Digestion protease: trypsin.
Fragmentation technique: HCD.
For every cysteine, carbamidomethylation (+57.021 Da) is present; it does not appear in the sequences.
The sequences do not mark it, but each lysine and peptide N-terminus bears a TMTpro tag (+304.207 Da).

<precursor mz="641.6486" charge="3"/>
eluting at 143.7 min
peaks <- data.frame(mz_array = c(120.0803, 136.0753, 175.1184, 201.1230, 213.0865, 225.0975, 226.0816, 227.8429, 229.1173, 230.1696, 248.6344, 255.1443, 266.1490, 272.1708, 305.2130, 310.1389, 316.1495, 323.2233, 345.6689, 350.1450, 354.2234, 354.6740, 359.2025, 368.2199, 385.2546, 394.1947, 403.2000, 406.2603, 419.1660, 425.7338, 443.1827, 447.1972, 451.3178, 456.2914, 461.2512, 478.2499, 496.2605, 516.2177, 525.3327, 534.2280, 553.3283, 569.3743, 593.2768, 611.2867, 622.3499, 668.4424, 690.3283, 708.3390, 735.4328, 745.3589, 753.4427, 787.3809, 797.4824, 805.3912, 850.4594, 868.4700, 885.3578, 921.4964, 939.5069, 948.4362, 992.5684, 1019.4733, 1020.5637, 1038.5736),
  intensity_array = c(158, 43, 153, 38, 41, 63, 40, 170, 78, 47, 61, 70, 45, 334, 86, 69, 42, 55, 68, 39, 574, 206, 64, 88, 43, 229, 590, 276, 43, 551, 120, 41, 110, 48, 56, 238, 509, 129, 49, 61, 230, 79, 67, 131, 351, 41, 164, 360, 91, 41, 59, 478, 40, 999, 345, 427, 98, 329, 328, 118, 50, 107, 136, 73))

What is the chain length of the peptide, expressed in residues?
Number of residues: 14.

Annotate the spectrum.
120.08 immonium F | 175.12 y1 | 201.12 internal LD-CO | 213.09 internal PD | 225.10 internal HS | 229.12 internal LD | 248.63 y4(2+) | 255.14 y2-NH3 | 272.17 y2 | 305.21 whole tag | 310.14 internal PPD | 345.67 y6-H2O(2+) | 350.15 internal PDH | 354.67 y6(2+) | 359.20 y3 | 394.19 y7-H2O(2+) | 403.20 y7(2+) | 406.26 b1 | 447.20 internal PPDH | 478.25 y4-H2O | 496.26 y4 | 525.33 a2 | 534.23 internal PPDHS | 553.33 b2 | 593.28 y5-H2O | 611.29 y5 | 622.35 b3-H3PO4 | 690.33 y6-H2O | 708.34 y6 | 735.43 b4-H3PO4 | 787.38 y7-H2O | 805.39 y7 | 850.46 b5-H3PO4 | 921.50 b6-H3PO4 | 948.44 b5 | 1019.47 b6 | 1020.56 b7-H3PO4

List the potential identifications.
TFS(+79.97)LDAVPPDHSPR - 0.99